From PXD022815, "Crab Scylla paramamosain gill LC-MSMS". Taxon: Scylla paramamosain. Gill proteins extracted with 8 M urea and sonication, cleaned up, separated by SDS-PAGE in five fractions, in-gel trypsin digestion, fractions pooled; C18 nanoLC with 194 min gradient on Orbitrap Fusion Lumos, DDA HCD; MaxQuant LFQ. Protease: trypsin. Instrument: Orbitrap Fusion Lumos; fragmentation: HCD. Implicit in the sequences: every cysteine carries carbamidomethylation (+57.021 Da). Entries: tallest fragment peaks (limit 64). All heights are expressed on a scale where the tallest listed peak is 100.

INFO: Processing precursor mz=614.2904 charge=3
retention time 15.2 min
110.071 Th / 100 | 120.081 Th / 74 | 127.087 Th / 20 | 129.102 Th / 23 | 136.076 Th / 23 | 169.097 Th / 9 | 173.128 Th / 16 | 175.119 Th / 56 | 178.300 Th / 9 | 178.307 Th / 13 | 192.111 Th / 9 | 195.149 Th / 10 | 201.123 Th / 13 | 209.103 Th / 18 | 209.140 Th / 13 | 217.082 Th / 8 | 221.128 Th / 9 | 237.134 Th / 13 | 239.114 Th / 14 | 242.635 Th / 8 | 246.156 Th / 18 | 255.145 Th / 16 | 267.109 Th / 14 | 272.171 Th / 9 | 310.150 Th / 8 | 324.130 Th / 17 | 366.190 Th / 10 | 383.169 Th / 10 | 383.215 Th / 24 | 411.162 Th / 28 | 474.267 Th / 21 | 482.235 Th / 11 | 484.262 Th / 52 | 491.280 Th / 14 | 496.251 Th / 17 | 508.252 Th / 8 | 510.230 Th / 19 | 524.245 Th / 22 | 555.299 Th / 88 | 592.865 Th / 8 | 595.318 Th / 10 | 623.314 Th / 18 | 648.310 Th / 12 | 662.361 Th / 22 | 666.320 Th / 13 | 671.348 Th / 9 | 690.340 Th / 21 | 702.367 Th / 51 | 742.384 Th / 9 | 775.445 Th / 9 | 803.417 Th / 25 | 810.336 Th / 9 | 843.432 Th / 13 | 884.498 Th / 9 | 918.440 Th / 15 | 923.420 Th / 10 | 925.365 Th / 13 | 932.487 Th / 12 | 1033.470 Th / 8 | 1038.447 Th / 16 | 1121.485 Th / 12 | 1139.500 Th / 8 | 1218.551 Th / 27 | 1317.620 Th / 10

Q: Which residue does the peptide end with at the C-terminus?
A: R (arginine).

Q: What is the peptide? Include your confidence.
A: ISGEHVGGADDTFATHAR - 0.99

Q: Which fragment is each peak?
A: immonium H 110.071, immonium F 120.081, a2+ 173.128, y1+ 175.119, y3++ 192.111, b2+ 201.123, internal HA 209.103, internal HV-CO 209.140, internal DT 217.082, internal HV 237.134, internal TH 239.114, y4++ 242.635, y2+ 246.156, internal EH 267.109, internal ATH 310.150, internal GEH 324.130, y3-NH3+ 366.190, y3+ 383.215, internal SGEH 411.162, y4+ 484.262, a5+ 496.251, b5+ 524.245, y5+ 555.299, a6+ 595.318, b6+ 623.314, y6+ 702.367, y7+ 803.417, y8+ 918.440, b10+ 923.420, y9+ 1033.470, b11+ 1038.447, b12-H2O+ 1121.485, b12+ 1139.500, y12+ 1218.551, y13+ 1317.620